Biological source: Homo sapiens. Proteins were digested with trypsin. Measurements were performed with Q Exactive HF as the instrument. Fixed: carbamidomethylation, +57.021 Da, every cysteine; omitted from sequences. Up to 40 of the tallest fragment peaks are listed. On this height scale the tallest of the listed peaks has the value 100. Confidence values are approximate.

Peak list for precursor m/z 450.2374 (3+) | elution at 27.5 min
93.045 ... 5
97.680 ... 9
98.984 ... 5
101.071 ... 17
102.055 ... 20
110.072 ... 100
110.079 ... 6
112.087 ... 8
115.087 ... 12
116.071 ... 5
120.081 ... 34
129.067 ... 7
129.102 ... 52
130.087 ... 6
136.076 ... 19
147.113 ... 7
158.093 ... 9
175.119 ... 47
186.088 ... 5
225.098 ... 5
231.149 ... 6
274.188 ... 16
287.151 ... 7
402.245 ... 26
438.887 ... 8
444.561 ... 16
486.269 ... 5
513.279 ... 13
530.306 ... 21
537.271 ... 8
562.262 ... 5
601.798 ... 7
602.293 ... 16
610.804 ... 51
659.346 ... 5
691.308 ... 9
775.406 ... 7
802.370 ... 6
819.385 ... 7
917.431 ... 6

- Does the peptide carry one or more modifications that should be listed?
  No.

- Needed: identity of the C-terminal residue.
  Arginine, written R.

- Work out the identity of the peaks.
  101.071 → Q immonium
102.055 → E immonium
112.087 → R-NH3 immonium
120.081 → F immonium
158.093 → y1-NH3
175.119 → y1
274.188 → y2
402.245 → y3
444.561 → precursor-NH3+++
513.279 → y4-NH3
530.306 → y4
537.271 → y8++
562.262 → int(FREE)
601.798 → y9-H2O++
602.293 → y9-NH3++
610.804 → y9++
659.346 → y5
802.370 → b6-NH3
917.431 → y7

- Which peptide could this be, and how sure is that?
  1) KFREEEQQVR: very high

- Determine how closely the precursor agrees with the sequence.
  +0.6 ppm, based on a calculated m/z of 450.2371.

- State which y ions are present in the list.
  y1, y2, y3, y4, y5, y7, y8 and y9.